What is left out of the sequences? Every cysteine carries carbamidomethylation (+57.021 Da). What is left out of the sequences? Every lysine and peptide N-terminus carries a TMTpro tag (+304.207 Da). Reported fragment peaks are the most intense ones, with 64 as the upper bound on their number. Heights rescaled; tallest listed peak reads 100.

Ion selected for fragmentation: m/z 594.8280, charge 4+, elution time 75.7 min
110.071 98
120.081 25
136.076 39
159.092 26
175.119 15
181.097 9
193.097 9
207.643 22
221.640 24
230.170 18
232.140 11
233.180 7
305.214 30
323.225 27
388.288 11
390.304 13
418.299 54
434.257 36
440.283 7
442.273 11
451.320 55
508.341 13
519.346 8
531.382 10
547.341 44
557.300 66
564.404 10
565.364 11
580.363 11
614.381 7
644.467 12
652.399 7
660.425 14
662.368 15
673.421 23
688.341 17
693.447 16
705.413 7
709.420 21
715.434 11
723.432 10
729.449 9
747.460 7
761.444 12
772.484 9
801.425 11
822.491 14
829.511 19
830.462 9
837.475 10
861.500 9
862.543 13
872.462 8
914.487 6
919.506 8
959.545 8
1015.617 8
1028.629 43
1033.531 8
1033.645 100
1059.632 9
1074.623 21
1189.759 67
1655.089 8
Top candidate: ELLSNVDQDVHELEK
Estimated probability: 0.99
Modifications: only the fixed ones | Chemical formula: C91[13C]14H172N22[15N]4O35 | Precursor mass error: -0.0 ppm | Share of listed intensity explained: 28% | Bonds covered: 10 of 14 | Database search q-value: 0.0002 | Observed mass: 2375.283 Da
Ion assignments:
110.071 98 immonium H
120.081 25 ?
136.076 39 ?
159.092 26 ?
175.119 15 ?
181.097 9 ?
193.097 9 ?
207.643 22 ?
221.640 24 ?
230.170 18 ?
232.140 11 ?
233.180 7 ?
305.214 30 cleaved tag
323.225 27 ?
388.288 11 ?
390.304 13 ?
418.299 54 ?
434.257 36 b1
440.283 7 ?
442.273 11 ?
451.320 55 y1
508.341 13 ?
519.346 8 a2
531.382 10 ?
547.341 44 b2
557.300 66 ?
564.404 10 ?
565.364 11 ?
580.363 11 y2
614.381 7 ?
644.467 12 ?
652.399 7 ?
660.425 14 b3
662.368 15 ?
673.421 23 ?
688.341 17 ?
693.447 16 y3
705.413 7 ?
709.420 21 ?
715.434 11 ?
723.432 10 ?
729.449 9 b4-H2O
747.460 7 b4
761.444 12 ?
772.484 9 ?
801.425 11 ?
822.491 14 y4
829.511 19 ?
830.462 9 ?
837.475 10 ?
861.500 9 b5
862.543 13 ?
872.462 8 ?
914.487 6 ?
919.506 8 ?
959.545 8 y5
1015.617 8 ?
1028.629 43 ?
1033.531 8 ?
1033.645 100 ?
1059.632 9 ?
1074.623 21 ?
1189.759 67 ?
1655.089 8 ?

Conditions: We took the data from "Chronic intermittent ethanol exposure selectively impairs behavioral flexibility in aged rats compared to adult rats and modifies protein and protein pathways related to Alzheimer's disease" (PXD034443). Sample from Rattus norvegicus. Sample conditions: material: hippocampus; time: young adult (8 weeks old at start); tmt mix: ethanol gavage and water gavage rats; fraction: 16. The digesting enzyme was trypsin. The data come from Q Exactive HF.